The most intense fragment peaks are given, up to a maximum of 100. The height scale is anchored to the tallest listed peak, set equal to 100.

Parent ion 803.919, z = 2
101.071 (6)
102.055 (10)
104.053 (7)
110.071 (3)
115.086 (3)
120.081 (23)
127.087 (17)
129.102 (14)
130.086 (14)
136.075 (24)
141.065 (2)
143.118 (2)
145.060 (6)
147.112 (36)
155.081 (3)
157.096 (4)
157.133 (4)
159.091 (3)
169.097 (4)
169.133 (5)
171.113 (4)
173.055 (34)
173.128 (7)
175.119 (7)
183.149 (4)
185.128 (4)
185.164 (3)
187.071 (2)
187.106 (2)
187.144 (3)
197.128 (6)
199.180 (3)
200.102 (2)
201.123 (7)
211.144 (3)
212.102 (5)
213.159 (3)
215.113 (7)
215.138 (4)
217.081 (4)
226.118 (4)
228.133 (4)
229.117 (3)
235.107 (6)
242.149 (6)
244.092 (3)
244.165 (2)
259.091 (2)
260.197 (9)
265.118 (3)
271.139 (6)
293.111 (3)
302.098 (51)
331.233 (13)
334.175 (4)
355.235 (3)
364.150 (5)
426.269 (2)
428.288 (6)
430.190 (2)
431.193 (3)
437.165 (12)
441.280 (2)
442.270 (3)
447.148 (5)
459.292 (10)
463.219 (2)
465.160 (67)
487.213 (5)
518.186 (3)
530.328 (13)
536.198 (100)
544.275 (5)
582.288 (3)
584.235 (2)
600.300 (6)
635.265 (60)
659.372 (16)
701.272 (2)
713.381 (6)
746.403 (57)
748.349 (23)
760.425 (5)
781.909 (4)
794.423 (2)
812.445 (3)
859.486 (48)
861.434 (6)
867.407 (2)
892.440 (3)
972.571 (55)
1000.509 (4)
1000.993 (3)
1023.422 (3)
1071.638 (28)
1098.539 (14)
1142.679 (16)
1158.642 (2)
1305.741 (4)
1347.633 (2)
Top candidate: [Carbamyl]-EEYAVLISEAQAIK
Conf.: 99%
PTMs: carbamylation on the N-terminus; Formula: C71H115N17O25; Explained intensity: 77%; Protein: Cytoplasmic dynein 1 heavy chain 1 (DYNC1H1, Q14204); Protein positions: 3449-3462; Stretches of unproven order: none
Annotated peaks: 536.20 = b4, 465.16 = b3, 635.27 = b5, 746.40 = y7, 972.57 = y9, 302.10 = b2, 859.49 = y8, 147.11 = y1, 173.06 = b1, 1071.64 = y10, 136.08 = immonium Y, 748.35 = b6, 1142.68 = y11, 659.37 = y6, 130.09 = y1-NH3, 129.10 = y1-H2O, 331.23 = y3, 530.33 = y5, 437.17 = a3, 459.29 = y4, 102.06 = immonium E, 260.20 = y2, 201.12 = internal-IS, 173.13 = internal-IS-CO, 101.07 = immonium Q, 861.43 = b7, 145.06 = a1, 271.14 = internal-AQA, 235.11 = internal-YA, 364.15 = internal-EYA, 447.15 = b3-H2O, 185.13 = internal-AI, 171.11 = internal-AV, 334.18 = internal-YAV, 1305.74 = y12, 157.13 = internal-AI-CO, 217.08 = internal-SE, 518.19 = b4-H2O, 185.16 = internal-VL-CO, 265.12 = internal-EY-CO, 213.16 = internal-VL, 293.11 = internal-EY, 143.12 = internal-AV-CO, 441.28 = y4-H2O, 200.10 = internal-AQ, 1347.63 = b12, 463.22 = internal-EYAV

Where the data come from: Sample origin: Homo sapiens. Conditions of this sample: material: cell line; strain: 59M. Digested with trypsin. Precursors were fragmented using HCD.